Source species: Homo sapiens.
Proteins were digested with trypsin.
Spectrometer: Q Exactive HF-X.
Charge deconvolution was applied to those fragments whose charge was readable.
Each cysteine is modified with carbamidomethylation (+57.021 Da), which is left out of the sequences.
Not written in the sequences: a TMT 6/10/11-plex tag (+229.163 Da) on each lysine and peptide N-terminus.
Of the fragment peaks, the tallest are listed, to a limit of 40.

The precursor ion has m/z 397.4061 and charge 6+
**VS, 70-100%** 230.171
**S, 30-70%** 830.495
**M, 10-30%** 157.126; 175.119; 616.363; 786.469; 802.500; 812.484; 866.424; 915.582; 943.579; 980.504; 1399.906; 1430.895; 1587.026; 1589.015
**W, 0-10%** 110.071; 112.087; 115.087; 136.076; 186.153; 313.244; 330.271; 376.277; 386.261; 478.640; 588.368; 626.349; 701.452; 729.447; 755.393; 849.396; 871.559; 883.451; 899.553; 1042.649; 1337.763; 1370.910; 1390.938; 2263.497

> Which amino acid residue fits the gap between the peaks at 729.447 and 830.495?
Observed 101.048, residue mass 101.048, matched to threonine (T).

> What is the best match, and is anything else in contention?
RTEITIVKPQESAHRR (secure)

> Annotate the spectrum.
tag ion = 230.171; b5 = 830.495; y8 = 980.504; b8 = 1399.906; b5-H2O = 812.484; b6 = 943.579; b3 = 616.363; y1 = 175.119; a6 = 915.582; a5 = 802.500; y7-NH3 = 866.424; imm(H) = 110.071; y7 = 883.451; y5 = 626.349; y6 = 755.393; a4 = 701.452; b4 = 729.447; a3 = 588.368; y9 = 1337.763; imm(R-NH3) = 112.087; b7 = 1042.649

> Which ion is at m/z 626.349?
m/z 626.349, ion y5, the last 5 residues (SAHRR), charge 1+.